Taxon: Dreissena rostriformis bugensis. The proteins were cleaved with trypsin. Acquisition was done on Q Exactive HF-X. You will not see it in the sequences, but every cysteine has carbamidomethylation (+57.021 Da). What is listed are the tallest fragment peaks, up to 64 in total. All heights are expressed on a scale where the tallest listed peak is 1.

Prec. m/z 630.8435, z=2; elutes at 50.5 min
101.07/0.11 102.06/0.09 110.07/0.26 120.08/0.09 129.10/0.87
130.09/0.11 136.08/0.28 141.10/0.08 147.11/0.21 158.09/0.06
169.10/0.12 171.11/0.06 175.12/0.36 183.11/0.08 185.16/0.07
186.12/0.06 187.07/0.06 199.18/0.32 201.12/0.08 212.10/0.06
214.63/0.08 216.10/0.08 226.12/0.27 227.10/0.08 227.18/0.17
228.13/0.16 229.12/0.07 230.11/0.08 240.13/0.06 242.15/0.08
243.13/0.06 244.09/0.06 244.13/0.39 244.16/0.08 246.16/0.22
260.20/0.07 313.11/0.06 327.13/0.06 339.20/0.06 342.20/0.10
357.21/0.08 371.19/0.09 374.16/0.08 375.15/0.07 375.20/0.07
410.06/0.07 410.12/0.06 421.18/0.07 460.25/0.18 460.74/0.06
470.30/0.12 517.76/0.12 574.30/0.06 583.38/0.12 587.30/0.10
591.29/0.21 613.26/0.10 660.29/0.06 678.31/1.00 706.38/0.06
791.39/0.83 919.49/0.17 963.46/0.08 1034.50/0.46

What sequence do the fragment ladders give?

The neutral mass of the precursor (m/z 630.8435, 2+) is 1259.672 Da.

For the y series, read from the C-terminus and start from water plus a proton (19.018):
y1 175.12: +156.10 = R
y2 246.16: +71.04 = A
y3 375.20: +129.04 = E
y 678.31: +303.11 = residues left unassigned
y 791.39: +113.08 = L/I
y 919.49: +128.10 = K
y 1034.50: +115.01 = D
Mass difference, last y ion to MH+: 226.18 = a mass that would fit L/I + L/I

b ladder from the N-terminus, baseline proton = 1.007:
b2 227.18: +226.17 = a mass that would fit L/I + L/I
b3 342.20: +115.02 = D
b4 470.30: +128.10 = K
b5 583.38: +113.08 = L/I

Putting the steps together: <226.17>DKL<303.11>EAR. This is not a full sequence. I and L are not distinguished.

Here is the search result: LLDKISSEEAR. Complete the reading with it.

226.17 Da is LL, whose residues add up to 226.168.
303.11 Da is SSE, whose residues add up to 303.107.
Whole peptide: calculated 1259.672 Da, measured 1259.672.

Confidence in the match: secure
Fragment assignments: immonium E = 102.06, y1-NH3 = 158.09, y1 = 175.12, int(IS-H2O) = 183.11, a2 = 199.18, int(IS) = 201.12, b2 = 227.18, int(LD) = 229.12, int(DK) = 244.13, y2 = 246.16, b3 = 342.20, int(LDK) = 357.21, y3 = 375.20, y8++ = 460.25, b4 = 470.30, y9++ = 517.76, y10++ = 574.30, b5 = 583.38, y6-H2O = 660.29, y6 = 678.31, y7 = 791.39, y8 = 919.49, y9 = 1034.50